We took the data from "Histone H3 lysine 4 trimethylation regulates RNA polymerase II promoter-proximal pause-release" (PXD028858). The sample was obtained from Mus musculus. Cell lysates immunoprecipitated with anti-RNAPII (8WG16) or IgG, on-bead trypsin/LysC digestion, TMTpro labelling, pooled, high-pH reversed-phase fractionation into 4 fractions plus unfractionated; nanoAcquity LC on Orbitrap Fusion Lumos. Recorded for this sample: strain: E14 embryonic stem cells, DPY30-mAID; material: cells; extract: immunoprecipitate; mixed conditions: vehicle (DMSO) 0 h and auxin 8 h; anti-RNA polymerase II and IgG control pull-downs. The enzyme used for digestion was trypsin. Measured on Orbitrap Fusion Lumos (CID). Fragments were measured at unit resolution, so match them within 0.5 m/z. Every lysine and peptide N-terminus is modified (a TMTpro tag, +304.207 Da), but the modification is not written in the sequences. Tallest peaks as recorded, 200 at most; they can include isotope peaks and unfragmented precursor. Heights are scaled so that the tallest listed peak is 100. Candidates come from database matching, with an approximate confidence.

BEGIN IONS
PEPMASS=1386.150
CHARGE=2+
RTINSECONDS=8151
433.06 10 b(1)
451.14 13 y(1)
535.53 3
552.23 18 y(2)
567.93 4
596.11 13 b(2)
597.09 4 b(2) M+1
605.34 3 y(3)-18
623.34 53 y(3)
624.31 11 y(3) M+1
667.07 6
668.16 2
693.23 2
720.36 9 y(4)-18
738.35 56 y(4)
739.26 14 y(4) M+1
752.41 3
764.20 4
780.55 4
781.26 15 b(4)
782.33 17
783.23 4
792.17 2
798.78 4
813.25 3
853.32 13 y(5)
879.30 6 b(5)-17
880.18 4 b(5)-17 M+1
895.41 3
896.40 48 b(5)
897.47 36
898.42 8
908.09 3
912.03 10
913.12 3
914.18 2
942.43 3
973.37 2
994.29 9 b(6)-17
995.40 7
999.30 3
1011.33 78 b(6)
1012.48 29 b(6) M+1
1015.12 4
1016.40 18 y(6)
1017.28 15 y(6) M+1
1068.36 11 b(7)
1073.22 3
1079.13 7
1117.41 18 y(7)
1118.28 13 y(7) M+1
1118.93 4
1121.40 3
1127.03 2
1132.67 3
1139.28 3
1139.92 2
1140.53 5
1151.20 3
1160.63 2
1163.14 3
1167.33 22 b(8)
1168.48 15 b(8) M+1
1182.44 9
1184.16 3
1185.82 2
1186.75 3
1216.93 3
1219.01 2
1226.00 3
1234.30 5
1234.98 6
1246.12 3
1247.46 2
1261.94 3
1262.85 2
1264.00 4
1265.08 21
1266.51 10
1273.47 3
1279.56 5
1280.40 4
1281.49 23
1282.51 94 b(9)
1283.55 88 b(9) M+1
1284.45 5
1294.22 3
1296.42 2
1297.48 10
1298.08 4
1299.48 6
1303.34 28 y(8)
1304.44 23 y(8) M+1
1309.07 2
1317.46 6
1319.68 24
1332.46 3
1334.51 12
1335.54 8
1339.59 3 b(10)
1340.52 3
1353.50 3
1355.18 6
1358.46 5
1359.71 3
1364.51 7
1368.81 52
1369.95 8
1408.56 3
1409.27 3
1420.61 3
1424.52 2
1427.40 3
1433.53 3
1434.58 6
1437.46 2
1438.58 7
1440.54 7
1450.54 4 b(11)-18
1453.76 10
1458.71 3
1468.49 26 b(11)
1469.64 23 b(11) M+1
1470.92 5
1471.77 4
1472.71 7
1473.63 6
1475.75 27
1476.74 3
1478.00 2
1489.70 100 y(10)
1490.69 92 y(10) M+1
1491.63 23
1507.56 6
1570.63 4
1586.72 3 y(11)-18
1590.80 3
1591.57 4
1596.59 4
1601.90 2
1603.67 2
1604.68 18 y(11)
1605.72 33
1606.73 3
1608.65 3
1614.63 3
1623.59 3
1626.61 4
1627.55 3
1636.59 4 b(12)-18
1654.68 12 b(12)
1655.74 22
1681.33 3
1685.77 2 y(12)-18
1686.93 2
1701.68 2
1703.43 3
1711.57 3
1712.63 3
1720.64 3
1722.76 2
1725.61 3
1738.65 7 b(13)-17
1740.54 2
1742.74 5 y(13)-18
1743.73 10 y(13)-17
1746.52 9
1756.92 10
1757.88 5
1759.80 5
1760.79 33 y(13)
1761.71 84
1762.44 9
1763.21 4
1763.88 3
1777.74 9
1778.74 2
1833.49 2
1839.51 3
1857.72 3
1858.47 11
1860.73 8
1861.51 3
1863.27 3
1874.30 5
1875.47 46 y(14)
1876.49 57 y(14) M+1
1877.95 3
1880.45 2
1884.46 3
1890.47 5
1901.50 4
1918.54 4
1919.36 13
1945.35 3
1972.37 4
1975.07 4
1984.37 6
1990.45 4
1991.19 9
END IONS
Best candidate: QYANDN(deam)GVDGEWTYDDATK
Estimated confidence: probable, 90%
Close rivals: QYAN(deam)DNGVDGEWTYDDATK, outside chance, 10%
Modified residues: deamidation on N6
Molecular formula: C108[13C]14H177N25[15N]4O44
Matched intensity: 55%
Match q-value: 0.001